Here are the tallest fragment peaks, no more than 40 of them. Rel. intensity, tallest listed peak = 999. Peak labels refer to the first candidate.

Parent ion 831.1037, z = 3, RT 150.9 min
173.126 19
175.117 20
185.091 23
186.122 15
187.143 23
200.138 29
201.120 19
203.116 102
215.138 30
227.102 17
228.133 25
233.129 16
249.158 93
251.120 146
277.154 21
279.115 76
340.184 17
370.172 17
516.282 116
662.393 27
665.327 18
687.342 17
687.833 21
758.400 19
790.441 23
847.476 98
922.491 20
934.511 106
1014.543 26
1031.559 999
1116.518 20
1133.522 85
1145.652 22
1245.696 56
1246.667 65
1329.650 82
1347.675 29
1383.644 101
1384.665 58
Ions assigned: y(1) 175.12, y(5) 662.39, y(6) 790.44, y(7) 847.48, y(8) 934.51, y(9) 1031.56, y(9)++ 516.28, y(11) 1245.70, b(2) 279.12, b(10) 1133.52, b(12) 1347.68, y(9)-NH3 1014.54, b(10)-NH3 1116.52, b(12)-H2O 1329.65, b(12)-H2O++ 665.33, a(2) 251.12, int(PS) 185.09, int(IT-CO) 187.14, int(NL-CO) 200.14, int(IT) 215.14, int(PE) 227.10, int(NL) 228.13, int(PEL) 340.18, int(PSGQ) 370.17
Top hit: FMESGNKPELITIPSGQFNLLR (highly likely)
Modified residues: none; Elemental formula: C112H179N29O33S; Calculated mass: 2490.2941 Da; Mass error: -1.9 ppm; Bond coverage: 10 of 21; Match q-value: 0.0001; Observed mass: 2490.289 Da; Residues the ladder does not order: F1-M2, E3-L10, F18-L21

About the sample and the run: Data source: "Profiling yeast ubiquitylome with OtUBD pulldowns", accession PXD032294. The sample analysed here came from Saccharomyces cerevisiae. The study tests an affinity resin built from a high-affinity ubiquitin-binding domain (OtUBD) for enriching ubiquitylated proteins from budding yeast lysates. One experiment compares OtUBD resin with a control resin under native and denaturing lysis. A second compares OtUBD-enriched ubiquitylomes of wild-type yeast with E3 ligase deletion strains (bre1Δ, pib1Δ) by label-free quantitation. Conditions of this sample: material: whole cell lysate, affinity pulldown eluate; medium: YPD; time: mid-exponential phase. The enzyme used for digestion was trypsin. Measurements were performed with Q Exactive as the instrument.